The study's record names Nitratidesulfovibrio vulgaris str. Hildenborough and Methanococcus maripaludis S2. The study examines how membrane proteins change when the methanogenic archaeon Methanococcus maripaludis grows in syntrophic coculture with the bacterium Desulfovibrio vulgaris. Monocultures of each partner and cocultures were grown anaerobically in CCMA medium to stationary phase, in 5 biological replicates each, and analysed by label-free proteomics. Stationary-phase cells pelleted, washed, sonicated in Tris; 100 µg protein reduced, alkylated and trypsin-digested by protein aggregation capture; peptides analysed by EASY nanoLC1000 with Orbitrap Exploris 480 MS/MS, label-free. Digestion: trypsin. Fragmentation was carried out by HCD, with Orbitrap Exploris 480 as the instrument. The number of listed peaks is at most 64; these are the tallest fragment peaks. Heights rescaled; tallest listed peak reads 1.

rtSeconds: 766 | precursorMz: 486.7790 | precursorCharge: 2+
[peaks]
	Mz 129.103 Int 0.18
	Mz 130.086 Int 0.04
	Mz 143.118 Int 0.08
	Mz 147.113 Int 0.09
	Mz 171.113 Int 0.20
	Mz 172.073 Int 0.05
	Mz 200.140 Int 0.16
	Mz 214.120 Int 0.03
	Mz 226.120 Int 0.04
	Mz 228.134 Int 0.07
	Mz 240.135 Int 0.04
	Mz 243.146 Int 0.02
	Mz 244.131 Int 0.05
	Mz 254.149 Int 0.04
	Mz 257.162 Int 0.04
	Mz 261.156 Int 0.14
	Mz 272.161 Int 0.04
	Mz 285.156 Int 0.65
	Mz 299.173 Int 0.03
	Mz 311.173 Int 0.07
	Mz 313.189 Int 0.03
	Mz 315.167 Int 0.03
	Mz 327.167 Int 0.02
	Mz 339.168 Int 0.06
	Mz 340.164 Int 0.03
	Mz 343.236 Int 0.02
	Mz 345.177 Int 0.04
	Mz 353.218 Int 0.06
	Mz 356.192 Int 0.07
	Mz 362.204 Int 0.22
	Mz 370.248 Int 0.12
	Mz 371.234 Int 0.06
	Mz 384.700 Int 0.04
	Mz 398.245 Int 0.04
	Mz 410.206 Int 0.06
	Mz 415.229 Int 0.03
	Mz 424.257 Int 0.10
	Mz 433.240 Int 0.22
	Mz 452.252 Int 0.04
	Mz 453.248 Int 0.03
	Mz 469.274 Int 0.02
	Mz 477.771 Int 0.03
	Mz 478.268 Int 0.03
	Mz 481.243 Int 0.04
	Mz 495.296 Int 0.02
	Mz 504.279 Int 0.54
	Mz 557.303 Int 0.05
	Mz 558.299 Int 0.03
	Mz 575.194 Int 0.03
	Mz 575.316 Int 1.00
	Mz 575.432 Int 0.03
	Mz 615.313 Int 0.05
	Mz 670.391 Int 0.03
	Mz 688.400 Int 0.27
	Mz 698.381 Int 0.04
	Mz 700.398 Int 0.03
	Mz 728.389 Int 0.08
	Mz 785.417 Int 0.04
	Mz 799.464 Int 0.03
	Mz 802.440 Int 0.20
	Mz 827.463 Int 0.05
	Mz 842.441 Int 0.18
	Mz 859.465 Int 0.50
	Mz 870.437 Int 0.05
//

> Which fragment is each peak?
{"y1": 147.113, "y2": 261.156, "y3": 362.204, "y4": 433.240, "y5": 504.279, "y6": 575.316, "y7": 688.400, "y8": 802.440, "y9": 859.465, "b2": 171.113, "b3": 285.156, "b4": 398.245, "b5": 469.274, "y1-H2O": 129.103, "y1-NH3": 130.086, "y2-H2O": 243.146, "y2-NH3": 244.131, "y3-NH3": 345.177, "y4-H2O": 415.229, "y6-H2O": 557.303, "y7-H2O": 670.391, "y8-NH3": 785.417, "y9-NH3": 842.441, "b5-NH3": 452.252, "a2": 143.118, "a3": 257.162, "a4": 370.248, "precursor-H2O++": 477.771, "precursor-NH3++": 478.268, "int GN": 172.073, "int NL-CO": 200.140, "int AAA": 214.120, "int NL": 228.134, "int NLA": 299.173, "int AAAT": 315.167, "int GNLA": 356.192}

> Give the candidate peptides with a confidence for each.
LGNLAAATNK
Conf.: 0.99

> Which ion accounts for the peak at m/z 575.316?
At m/z 575.316 the ion is y6, which denotes the last 6 residues (AAATNK), charge 1+.

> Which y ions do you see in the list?
y1, y2, y3, y4, y5, y6, y7, y8 and y9.